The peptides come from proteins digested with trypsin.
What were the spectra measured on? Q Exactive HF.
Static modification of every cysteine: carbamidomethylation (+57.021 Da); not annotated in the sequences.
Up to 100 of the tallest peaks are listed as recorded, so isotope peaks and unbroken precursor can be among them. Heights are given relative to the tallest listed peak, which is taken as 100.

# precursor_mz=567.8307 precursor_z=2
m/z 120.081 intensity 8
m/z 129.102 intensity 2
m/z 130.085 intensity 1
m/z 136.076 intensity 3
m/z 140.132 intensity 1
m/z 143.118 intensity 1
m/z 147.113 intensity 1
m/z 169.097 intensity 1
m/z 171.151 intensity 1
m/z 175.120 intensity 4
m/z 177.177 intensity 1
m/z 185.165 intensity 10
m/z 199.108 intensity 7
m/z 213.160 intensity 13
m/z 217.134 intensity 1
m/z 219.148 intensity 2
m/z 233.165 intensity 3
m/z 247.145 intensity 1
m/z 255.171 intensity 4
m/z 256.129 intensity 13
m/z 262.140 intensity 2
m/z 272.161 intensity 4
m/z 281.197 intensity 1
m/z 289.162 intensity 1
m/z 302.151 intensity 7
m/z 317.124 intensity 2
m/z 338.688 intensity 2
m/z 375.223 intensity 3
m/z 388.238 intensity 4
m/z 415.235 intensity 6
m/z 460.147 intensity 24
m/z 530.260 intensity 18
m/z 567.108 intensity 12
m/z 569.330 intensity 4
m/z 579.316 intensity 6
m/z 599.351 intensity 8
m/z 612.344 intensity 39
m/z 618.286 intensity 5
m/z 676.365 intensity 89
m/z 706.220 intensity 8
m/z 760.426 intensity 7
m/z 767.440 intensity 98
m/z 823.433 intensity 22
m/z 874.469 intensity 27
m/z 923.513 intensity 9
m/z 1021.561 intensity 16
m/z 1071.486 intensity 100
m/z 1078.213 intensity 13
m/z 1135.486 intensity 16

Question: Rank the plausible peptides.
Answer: IVVFPGFIDK
Match probability: 0.99

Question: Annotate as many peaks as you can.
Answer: y6 = 676.365, y7 = 823.433, internal-PGFID = 530.260, y9 = 1021.561, b2 = 213.160, a2 = 185.165, F immonium = 120.081, b7 = 760.426, internal-FPG = 302.151, y5 = 579.316, internal-PGFI = 415.235, y3 = 375.223, y6++ = 338.688, y2 = 262.140, y1-H2O = 129.102, y1 = 147.113, y1-NH3 = 130.085

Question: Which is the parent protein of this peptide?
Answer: Fe2OG dioxygenase domain-containing protein (CHLRE_10g424900v5, A0A2K3D9F8), residues 131 to 140.

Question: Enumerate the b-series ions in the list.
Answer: b2 and b7.